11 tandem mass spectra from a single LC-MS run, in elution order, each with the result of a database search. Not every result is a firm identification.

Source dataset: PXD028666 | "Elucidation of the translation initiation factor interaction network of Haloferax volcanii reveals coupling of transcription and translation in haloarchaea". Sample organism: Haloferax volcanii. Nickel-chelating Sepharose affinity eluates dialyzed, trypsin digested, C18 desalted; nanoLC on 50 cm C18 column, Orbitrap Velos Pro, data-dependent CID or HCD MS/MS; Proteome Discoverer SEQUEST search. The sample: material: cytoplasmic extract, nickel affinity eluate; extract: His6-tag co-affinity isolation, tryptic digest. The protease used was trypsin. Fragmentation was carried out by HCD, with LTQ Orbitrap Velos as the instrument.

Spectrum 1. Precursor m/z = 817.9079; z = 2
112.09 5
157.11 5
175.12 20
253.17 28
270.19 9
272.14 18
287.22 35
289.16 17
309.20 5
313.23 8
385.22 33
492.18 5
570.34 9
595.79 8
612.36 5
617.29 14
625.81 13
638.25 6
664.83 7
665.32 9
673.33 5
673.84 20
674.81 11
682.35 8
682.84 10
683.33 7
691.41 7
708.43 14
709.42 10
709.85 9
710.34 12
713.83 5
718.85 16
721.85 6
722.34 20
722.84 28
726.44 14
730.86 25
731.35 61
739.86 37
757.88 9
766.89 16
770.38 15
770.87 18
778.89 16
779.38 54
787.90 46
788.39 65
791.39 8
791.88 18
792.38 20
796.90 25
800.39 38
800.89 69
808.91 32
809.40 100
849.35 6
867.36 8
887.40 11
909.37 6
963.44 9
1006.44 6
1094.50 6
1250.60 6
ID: LRDARPNMAAVENR with a sodium ion in place of a proton (+21.982 Da); the site is not settled
Confidence in the match: uncertain, 40%
Could also be: other - uncertain, 60%
Annotation: 175.12 = y1, 289.16 = y2, 1250.60 = y11, 625.81 = y11++, 683.33 = y12++, 270.19 = b2, 385.22 = b3, 612.36 = b5, 673.84 = b12++, 730.86 = b13++, 157.11 = y1-H2O, 272.14 = y2-NH3, 1006.44 = y9-NH3, 617.29 = y11-NH3++, 674.81 = y12-NH3++, 253.17 = b2-NH3, 691.41 = b6-H2O, 664.83 = b12-H2O++, 665.32 = b12-NH3++, 721.85 = b13-H2O++, 722.34 = b13-NH3++, 808.91 = prec-H2O++, 809.40 = prec-NH3++, 112.09 = imm(R-NH3), 722.84 = b13-NH3++ isotope

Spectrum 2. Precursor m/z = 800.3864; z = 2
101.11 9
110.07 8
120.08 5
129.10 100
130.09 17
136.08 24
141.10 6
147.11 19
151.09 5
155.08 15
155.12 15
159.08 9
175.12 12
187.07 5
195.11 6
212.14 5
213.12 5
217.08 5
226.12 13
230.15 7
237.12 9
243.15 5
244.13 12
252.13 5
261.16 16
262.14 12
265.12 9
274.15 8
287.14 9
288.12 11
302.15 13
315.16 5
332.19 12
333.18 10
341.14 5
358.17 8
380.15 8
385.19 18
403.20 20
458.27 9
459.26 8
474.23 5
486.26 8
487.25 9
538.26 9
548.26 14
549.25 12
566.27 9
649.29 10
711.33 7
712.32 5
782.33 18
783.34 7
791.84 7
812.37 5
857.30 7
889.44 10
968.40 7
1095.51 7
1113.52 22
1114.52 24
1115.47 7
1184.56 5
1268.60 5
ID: KTGQ(+0.98)APGFTYTDANK
Confidence in the match: probable, 95%
Theoretical neutral mass: 1598.7577 Da
Precursor mass error: +0.4 ppm
Protein: Cytochrome c (CYCS, P00004)
Order taken from the database: K1-T2, G3-Q4, P6-F8, T11-D12
Annotation: 147.11 = y1, 261.16 = y2, 332.19 = y3, 548.26 = y5, 711.33 = y6, 812.37 = y7, 1113.52 = y10, 1184.56 = y11, 230.15 = b2, 487.25 = b5, 889.44 = b9, 129.10 = y1-H2O, 130.09 = y1-NH3, 243.15 = y2-H2O, 244.13 = y2-NH3, 315.16 = y3-NH3, 1095.51 = y10-H2O, 212.14 = b2-H2O, 213.12 = b2-NH3, 101.11 = a1, 459.26 = a5, 226.12 = internal-APG, 288.12 = internal-TGQ(+0.98), 302.15 = internal-PGF, 380.15 = internal-YTD, 403.20 = internal-PGFT, 120.08 = imm(F), 136.08 = imm(Y), 1114.52 = y10 isotope

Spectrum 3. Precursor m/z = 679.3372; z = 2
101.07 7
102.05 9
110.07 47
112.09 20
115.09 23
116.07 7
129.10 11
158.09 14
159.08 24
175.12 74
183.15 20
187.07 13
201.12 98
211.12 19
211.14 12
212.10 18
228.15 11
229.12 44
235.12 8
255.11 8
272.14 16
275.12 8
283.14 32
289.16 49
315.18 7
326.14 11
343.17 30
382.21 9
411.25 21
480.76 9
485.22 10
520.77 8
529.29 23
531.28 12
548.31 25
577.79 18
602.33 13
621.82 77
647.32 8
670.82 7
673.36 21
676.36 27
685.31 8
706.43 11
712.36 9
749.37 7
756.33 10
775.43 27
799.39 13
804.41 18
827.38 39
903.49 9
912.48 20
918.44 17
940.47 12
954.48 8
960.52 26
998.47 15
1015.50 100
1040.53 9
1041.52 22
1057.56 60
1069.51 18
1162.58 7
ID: DARPNMAAVE(+14.02)NR
Confidence in the match: favoured, 70%
Could also be: other - outside chance, 30%
Annotation: 175.12 = y1, 289.16 = y2, 531.28 = y4, 602.33 = y5, 673.36 = y6, 804.41 = y7, 918.44 = y8, 1015.50 = y9, 621.82 = y11++, 187.07 = b2, 343.17 = b3, 685.31 = b6, 827.38 = b8, 1069.51 = b10, 158.09 = y1-NH3, 272.14 = y2-NH3, 998.47 = y9-NH3, 577.79 = y10-NH3++, 326.14 = b3-NH3, 159.08 = a2, 315.18 = a3, 799.39 = a8, 1041.52 = a10, 670.82 = prec-NH3++, 212.10 = internal-PN, 228.15 = internal-AR, 485.22 = internal-PNMAA, 112.09 = imm(R-NH3)

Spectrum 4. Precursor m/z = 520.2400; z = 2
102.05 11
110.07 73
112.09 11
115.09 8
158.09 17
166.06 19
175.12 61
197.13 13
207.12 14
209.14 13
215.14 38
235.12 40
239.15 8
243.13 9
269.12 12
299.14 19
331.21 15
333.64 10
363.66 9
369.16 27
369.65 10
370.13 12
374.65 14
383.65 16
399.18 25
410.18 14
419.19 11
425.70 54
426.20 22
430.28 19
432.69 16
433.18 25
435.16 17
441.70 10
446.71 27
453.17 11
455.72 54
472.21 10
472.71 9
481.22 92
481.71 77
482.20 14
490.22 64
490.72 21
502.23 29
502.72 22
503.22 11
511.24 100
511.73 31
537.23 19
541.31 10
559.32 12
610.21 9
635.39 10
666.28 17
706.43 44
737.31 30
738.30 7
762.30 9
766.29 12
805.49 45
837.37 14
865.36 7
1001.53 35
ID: ELAEEVGVR with a calcium ion in place of two protons (+37.947 Da) (unlocalised)
Confidence in the match: probable, 90%
Annotation: 175.12 = y1, 331.21 = y3, 430.28 = y4, 559.32 = y5, 363.66 = y6++, 399.18 = y7++, 455.72 = y8++, 243.13 = b2, 610.21 = b5, 766.29 = b7, 865.36 = b8, 158.09 = y1-NH3, 541.31 = y5-H2O, 446.71 = y8-H2O++, 102.05 = a1, 215.14 = a2, 738.30 = a7, 837.37 = a8, 511.24 = prec-H2O++, 511.73 = prec-NH3++, 112.09 = imm(R-NH3)

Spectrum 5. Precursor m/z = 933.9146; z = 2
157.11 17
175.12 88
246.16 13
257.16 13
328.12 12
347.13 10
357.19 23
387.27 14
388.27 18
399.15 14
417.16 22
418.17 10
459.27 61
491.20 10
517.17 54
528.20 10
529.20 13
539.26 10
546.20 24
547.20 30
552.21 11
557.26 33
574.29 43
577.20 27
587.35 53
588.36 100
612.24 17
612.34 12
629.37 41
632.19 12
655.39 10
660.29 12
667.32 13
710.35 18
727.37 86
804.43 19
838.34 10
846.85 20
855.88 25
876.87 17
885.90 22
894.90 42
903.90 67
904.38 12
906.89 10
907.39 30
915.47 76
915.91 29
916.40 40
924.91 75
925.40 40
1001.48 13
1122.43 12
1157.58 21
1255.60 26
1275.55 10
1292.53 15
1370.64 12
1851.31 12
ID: RAEAAIDAAAEADDAAAAR with a calcium ion in place of two protons (+37.947 Da) (unlocalised)
Confidence in the match: uncertain, 40%
Could also be: other - uncertain, 60%
Annotation: 175.12 = y1, 246.16 = y2, 459.27 = y5, 612.24 = y6, 855.88 = y18++, 357.19 = b3, 612.34 = b6, 727.37 = b7, 1255.60 = b13, 846.85 = b18++, 157.11 = y1-H2O, 1122.43 = y12-H2O, 710.35 = b7-NH3, 838.34 = b18-NH3++, 924.91 = prec-H2O++, 925.40 = prec-NH3++

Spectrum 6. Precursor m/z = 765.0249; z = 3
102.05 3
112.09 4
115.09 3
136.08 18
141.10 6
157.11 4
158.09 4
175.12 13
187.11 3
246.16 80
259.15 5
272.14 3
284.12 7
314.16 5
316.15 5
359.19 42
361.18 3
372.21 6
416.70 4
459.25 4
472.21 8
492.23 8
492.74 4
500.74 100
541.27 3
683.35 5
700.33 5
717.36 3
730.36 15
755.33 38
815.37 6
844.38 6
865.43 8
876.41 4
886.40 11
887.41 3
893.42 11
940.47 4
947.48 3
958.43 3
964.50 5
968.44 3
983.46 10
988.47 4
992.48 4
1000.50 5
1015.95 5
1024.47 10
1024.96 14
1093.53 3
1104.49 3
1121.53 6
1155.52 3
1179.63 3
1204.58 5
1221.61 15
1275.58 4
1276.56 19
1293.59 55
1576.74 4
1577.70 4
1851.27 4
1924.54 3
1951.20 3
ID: no reliable match

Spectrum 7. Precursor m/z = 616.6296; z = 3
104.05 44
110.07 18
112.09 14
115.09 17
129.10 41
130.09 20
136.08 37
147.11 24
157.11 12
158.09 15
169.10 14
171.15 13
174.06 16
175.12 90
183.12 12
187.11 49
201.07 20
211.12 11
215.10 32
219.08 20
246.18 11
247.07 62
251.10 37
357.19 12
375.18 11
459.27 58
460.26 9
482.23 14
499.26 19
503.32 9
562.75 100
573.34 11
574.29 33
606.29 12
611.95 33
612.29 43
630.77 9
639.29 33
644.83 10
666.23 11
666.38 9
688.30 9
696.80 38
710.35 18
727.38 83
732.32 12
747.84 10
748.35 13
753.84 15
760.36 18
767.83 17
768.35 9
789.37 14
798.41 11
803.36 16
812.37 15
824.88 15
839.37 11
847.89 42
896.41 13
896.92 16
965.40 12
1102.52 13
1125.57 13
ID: unknown

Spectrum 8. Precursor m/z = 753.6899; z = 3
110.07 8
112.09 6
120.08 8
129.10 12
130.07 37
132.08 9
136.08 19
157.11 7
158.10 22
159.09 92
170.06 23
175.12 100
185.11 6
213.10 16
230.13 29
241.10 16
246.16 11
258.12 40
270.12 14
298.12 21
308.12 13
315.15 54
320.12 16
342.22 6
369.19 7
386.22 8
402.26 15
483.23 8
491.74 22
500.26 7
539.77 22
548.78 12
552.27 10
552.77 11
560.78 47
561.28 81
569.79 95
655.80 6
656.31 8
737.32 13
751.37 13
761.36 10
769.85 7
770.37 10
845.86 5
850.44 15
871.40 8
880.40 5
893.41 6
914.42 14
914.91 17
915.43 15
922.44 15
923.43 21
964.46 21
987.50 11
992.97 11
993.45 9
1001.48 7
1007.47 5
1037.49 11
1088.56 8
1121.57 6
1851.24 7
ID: WAGVSGYVEGDPAD(-18.01)AERDARR
Confidence in the match: outside chance, 25%
Could also be: WAGVSGYVEGDPADAE(-18.01)RDARR - outside chance, 10%; WAGVSGYVEGDPADAERD(-18.01)ARR - outside chance, 5%; other - uncertain, 60%
The fragments leave the site open.
Annotation, assuming the first: 175.12 = y1, 402.26 = y3, 569.79 = y10++, 923.43 = y17++, 1001.48 = y19++, 258.12 = b2, 315.15 = b3, 157.11 = y1-H2O, 500.26 = y4-NH3, 560.78 = y10-H2O++, 561.28 = y10-NH3++, 761.36 = y14-NH3++, 871.40 = y16-NH3++, 914.42 = y17-H2O++, 914.91 = y17-NH3++, 964.46 = y18-NH3++, 483.23 = b5-H2O, 230.13 = a2, 308.12 = internal-SGY, 112.09 = imm(R-NH3), 136.08 = imm(Y), 159.09 = imm(W)

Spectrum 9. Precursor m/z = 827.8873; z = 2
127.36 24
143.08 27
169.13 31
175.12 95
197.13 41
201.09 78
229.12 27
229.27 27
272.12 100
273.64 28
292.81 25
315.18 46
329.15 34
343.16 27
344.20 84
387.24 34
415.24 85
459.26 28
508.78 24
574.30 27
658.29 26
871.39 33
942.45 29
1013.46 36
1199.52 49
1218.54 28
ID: AEAAIDAAAEAD(-18.01)DAAAAR
Confidence in the match: uncertain, 60%
Could also be: AEAAIDAAAE(-18.01)ADDAAAAR - outside chance, 20%; AEAAIDAAAEADD(-18.01)AAAAR - outside chance, 5%
The fragments leave the site open.
Annotation, assuming the first: 175.12 = y1, 459.26 = y5, 574.30 = y6, 871.39 = y9, 1013.46 = y11, 1199.52 = y13, 201.09 = b2, 272.12 = b3, 343.16 = b4, 143.08 = internal-AA, 229.12 = internal-ID

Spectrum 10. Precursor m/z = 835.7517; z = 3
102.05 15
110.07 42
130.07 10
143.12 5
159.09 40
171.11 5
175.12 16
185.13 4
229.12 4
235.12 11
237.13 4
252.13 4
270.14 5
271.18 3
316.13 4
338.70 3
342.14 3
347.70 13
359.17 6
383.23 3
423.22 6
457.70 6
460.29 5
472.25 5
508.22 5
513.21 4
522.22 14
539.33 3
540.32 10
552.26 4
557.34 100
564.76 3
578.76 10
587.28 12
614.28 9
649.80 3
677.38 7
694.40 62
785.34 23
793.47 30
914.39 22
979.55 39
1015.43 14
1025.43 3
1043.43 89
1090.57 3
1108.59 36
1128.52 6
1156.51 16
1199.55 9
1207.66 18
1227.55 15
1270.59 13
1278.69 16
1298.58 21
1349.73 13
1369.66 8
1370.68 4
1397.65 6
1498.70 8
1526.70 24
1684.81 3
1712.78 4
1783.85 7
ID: SRDIDTD(-18.01)EELAAVEWVHPTAIR
Confidence in the match: uncertain, 60%
Could also be: SRDIDT(-18.01)DEELAAVEWVHPTAIR - outside chance, 25%; other - outside chance, 15%
The fragments leave the site open.
Protein: NUDIX domain-containing protein (JK351_12485, A0A8T5C3S2)
Annotation, assuming the first: 175.12 = y1, 460.29 = y4, 557.34 = y5, 694.40 = y6, 347.70 = y6++, 793.47 = y7, 979.55 = y8, 1108.59 = y9, 1207.66 = y10, 1278.69 = y11, 1349.73 = y12, 359.17 = b3, 472.25 = b4, 587.28 = b5, 785.34 = b7, 914.39 = b8, 457.70 = b8++, 1043.43 = b9, 522.22 = b9++, 1156.51 = b10, 578.76 = b10++, 1227.55 = b11, 614.28 = b11++, 1298.58 = b12, 649.80 = b12++, 1397.65 = b13, 1526.70 = b14, 1712.78 = b15, 271.18 = y2-NH3, 539.33 = y5-H2O, 540.32 = y5-NH3, 677.38 = y6-NH3, 338.70 = y6-H2O++, 1090.57 = y9-H2O, 342.14 = b3-NH3, 1025.43 = b9-H2O, 513.21 = b9-H2O++, 1015.43 = a9, 1128.52 = a10, 1199.55 = a11, 1270.59 = a12, 1369.66 = a13, 1498.70 = a14, 143.12 = internal-AV-CO, 171.11 = internal-AV, 185.13 = internal-LA, 229.12 = internal-DI, 235.12 = internal-HP, 237.13 = internal-VH, 252.13 = internal-PTA-H2O, 270.14 = internal-PTA, 316.13 = internal-EW, 383.23 = internal-PTAI, 423.22 = internal-WVH, 552.26 = internal-EWVH, 102.05 = imm(E), 110.07 = imm(H), 159.09 = imm(W)

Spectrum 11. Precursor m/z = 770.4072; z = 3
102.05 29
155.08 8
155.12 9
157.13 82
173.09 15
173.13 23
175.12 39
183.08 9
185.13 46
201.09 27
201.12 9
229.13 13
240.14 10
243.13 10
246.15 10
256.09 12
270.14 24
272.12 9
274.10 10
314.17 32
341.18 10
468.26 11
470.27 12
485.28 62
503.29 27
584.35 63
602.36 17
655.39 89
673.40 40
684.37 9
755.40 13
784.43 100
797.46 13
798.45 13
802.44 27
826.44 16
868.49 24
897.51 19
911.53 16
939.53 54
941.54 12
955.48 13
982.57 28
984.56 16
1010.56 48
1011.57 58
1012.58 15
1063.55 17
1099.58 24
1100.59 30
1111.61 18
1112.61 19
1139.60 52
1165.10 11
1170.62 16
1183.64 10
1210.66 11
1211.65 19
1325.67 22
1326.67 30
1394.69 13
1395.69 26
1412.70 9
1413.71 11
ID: unknown